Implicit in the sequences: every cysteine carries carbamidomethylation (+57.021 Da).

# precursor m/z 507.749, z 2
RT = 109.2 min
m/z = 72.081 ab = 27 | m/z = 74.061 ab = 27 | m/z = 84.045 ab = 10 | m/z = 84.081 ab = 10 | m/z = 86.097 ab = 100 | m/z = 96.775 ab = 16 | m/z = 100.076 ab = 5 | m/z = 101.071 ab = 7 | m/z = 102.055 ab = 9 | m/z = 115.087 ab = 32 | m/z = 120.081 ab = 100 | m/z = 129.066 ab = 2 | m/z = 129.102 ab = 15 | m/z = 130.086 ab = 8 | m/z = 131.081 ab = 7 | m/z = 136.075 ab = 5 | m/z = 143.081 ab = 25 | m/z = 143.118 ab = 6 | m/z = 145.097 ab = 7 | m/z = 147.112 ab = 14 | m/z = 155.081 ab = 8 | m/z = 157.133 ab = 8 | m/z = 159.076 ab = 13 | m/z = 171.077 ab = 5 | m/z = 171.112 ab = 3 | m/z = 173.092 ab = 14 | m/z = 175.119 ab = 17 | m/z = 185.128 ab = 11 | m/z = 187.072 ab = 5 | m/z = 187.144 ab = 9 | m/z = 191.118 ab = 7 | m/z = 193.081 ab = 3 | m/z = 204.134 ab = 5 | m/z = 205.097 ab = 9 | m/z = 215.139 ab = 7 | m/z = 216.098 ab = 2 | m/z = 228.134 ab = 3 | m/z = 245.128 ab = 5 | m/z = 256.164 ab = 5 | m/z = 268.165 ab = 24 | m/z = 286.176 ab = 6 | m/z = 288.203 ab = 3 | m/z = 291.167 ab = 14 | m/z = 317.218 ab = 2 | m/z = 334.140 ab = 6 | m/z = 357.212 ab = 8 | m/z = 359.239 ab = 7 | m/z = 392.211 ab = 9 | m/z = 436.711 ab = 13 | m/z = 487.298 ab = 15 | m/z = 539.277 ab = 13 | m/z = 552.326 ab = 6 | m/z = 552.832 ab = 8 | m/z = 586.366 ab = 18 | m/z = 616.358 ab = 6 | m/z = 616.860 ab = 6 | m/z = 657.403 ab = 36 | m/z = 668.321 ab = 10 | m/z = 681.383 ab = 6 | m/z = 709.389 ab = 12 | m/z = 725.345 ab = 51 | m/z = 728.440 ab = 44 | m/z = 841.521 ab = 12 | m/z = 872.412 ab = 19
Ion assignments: {"y1 +K": 147.112, "y2 +G": 204.134, "y3 +S": 291.167, "y4 +T": 392.211, "y5 +F": 539.277, "y6 +E": 668.321, "y7 +G": 725.345, "y8 +F": 872.412, "y8^2+": 436.711, "b2 +AA": 143.081, "y1-H2O": 129.102, "y1-NH3": 130.086, "a2": 115.087, "internal FGE": 334.140, "Imm-T": 74.061, "Imm-E-H2O": 84.045, "Imm-K-NH3": 84.081, "Imm-E": 102.055, "Imm-F": 120.081}
Plausible peptides:
* AAFGEFTSGK	0.99
Calculated monoisotopic mass: 1013.4818 Da
Explained intensity: 42%
Bond coverage: 8 of 9
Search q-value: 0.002
Observed mass: 1013.483 Da
Order not fixed by the main ion series: none

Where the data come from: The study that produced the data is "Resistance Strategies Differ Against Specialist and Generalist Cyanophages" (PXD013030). For digestion, trypsin was used. Measured on Q Exactive (HCD).